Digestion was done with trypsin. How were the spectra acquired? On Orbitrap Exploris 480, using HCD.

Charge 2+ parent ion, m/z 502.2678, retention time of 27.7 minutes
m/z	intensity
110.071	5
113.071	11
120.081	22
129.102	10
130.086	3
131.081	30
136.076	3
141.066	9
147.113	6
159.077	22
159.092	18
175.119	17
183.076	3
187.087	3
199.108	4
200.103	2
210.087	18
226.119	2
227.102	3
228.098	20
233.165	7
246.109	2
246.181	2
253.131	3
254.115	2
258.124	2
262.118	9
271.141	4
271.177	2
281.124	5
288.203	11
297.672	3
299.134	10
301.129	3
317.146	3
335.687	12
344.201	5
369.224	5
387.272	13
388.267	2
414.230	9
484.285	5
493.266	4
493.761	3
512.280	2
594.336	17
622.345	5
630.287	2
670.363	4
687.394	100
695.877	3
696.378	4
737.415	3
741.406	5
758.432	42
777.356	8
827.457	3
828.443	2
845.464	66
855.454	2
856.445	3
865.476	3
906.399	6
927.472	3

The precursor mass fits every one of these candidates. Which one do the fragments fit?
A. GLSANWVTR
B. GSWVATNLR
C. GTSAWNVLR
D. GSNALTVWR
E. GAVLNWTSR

GTSAWNVLR, choice C.

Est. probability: 90%
Matched peaks: 131.081 (a(2)) | 141.066 (b(2)-H2O) | 159.077 (b(2)) | 159.092 (imm(W)) | 175.119 (y(1)) | 228.098 (b(3)-H2O) | 246.109 (b(3)) | 258.124 (internal AW) | 271.177 (y(2)-NH3) | 288.203 (y(2)) | 299.134 (b(4)-H2O) | 301.129 (internal WN) | 317.146 (b(4)) | 335.687 (y(5)-NH3++) | 344.201 (y(5)++) | 387.272 (y(3)) | 414.230 (y(7)-H2O++) | 484.285 (y(4)-NH3) | 493.266 (precursor-H2O++) | 493.761 (precursor-NH3++) | 670.363 (y(5)-NH3) | 687.394 (y(5)) | 741.406 (y(6)-NH3) | 758.432 (y(6)) | 827.457 (y(7)-H2O) | 828.443 (y(7)-NH3) | 845.464 (y(7))